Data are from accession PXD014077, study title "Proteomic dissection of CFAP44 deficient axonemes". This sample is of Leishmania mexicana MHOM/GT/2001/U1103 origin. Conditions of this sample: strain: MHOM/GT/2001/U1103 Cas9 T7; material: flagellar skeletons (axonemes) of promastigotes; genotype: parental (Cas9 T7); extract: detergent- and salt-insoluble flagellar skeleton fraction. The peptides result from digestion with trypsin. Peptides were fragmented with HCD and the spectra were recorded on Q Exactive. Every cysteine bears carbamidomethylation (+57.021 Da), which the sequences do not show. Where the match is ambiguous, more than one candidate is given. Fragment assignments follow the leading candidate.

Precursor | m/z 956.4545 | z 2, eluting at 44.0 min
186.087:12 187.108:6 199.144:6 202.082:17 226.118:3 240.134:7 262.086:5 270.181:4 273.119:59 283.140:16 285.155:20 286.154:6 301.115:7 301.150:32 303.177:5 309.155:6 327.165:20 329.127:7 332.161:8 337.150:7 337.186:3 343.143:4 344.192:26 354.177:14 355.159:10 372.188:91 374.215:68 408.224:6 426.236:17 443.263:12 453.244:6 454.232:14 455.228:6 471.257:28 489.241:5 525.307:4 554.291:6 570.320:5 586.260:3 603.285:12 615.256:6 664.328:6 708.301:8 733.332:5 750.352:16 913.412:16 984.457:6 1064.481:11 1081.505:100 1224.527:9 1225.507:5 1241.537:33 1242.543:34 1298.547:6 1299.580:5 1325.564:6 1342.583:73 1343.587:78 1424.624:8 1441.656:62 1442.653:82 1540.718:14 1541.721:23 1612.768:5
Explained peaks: {"y2": 303.177, "y3": 374.215, "y4": 489.241, "y5": 603.285, "y6": 750.352, "y7": 913.412, "y8": 984.457, "y9": 1081.505, "y10": 1241.537, "y11": 1342.583, "y12": 1441.656, "y13": 1540.718, "b2": 187.108, "b3": 301.150, "b4": 372.188, "b5": 471.257, "b6": 570.320, "y2-17": 286.154, "y5-17": 586.260, "y6-17": 733.332, "y9-17": 1064.481, "y11-17": 1325.564, "y12-17": 1424.624, "b3-18": 283.140, "b4-18": 354.177, "b4-17": 355.159, "b5-18": 453.244, "b5-17": 454.232, "a4": 344.192, "a5": 443.263, "int NA": 186.087, "int VV": 199.144, "int SN": 202.082, "int TC": 262.086, "int AVV": 270.181, "int SNA": 273.119, "int NAV": 285.155, "int NDA": 301.115, "int CPA": 329.127, "int PAY": 332.161, "int PAYFND": 708.301, "y10 iso1": 1242.543, "y11 iso1": 1343.587, "y12 iso1": 1442.653, "y13 iso1": 1541.721}
Ranking:
1) VSNAVVTCPAYFNDAQR (99%)
Modified residues: only the fixed ones | Theoretical neutral mass: 1910.8945 Da | Precursor mass error: -0.0 ppm | Matched intensity: 89% | Bond coverage: 14 of 16 | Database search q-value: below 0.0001 | Precursor neutral mass: 1910.894 Da | Order not shown by the fragments: V1-S2, Q16-R17